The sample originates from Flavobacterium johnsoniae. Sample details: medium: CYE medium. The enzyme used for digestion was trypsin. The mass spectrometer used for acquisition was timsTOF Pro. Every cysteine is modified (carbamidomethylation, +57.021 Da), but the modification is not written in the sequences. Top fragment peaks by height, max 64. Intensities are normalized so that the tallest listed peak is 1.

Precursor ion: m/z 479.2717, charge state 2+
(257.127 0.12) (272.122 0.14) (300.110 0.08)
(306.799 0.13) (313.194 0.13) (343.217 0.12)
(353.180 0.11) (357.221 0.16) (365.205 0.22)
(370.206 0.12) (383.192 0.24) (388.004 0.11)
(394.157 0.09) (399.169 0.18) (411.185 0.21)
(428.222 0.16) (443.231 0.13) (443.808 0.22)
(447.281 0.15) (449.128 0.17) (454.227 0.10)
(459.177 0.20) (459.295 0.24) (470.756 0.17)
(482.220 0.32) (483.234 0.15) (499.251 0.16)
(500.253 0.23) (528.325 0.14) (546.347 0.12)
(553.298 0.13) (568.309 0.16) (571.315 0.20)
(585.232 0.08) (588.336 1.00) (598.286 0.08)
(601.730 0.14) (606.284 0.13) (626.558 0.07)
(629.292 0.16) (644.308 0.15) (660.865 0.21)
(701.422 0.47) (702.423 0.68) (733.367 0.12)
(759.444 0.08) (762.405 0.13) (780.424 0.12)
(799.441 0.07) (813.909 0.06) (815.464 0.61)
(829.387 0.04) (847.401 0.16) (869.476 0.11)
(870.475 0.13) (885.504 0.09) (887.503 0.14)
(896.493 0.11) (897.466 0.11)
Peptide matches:
- AGAGIEKVGR, 80%
Precursor neutral mass: 956.529 Da
Fragment annotation:
(257.127 0.12)(b4) (272.122 0.14)(unassigned) (300.110 0.08)(unassigned)
(306.799 0.13)(unassigned) (313.194 0.13)(y3-H2O) (343.217 0.12)(unassigned)
(353.180 0.11)(unassigned) (357.221 0.16)(unassigned) (365.205 0.22)(unassigned)
(370.206 0.12)(b5) (383.192 0.24)(unassigned) (388.004 0.11)(unassigned)
(394.157 0.09)(unassigned) (399.169 0.18)(unassigned) (411.185 0.21)(unassigned)
(428.222 0.16)(unassigned) (443.231 0.13)(unassigned) (443.808 0.22)(unassigned)
(447.281 0.15)(unassigned) (449.128 0.17)(unassigned) (454.227 0.10)(unassigned)
(459.177 0.20)(unassigned) (459.295 0.24)(y4) (470.756 0.17)(precursor-NH3²⁺)
(482.220 0.32)(unassigned) (483.234 0.15)(unassigned) (499.251 0.16)(b6)
(500.253 0.23)(unassigned) (528.325 0.14)(unassigned) (546.347 0.12)(unassigned)
(553.298 0.13)(unassigned) (568.309 0.16)(unassigned) (571.315 0.20)(y5-NH3)
(585.232 0.08)(unassigned) (588.336 1.00)(y5) (598.286 0.08)(unassigned)
(601.730 0.14)(unassigned) (606.284 0.13)(unassigned) (626.558 0.07)(unassigned)
(629.292 0.16)(unassigned) (644.308 0.15)(unassigned) (660.865 0.21)(unassigned)
(701.422 0.47)(y6) (702.423 0.68)(unassigned) (733.367 0.12)(unassigned)
(759.444 0.08)(unassigned) (762.405 0.13)(unassigned) (780.424 0.12)(unassigned)
(799.441 0.07)(unassigned) (813.909 0.06)(unassigned) (815.464 0.61)(unassigned)
(829.387 0.04)(unassigned) (847.401 0.16)(unassigned) (869.476 0.11)(y9-NH3)
(870.475 0.13)(unassigned) (885.504 0.09)(unassigned) (887.503 0.14)(unassigned)
(896.493 0.11)(unassigned) (897.466 0.11)(unassigned)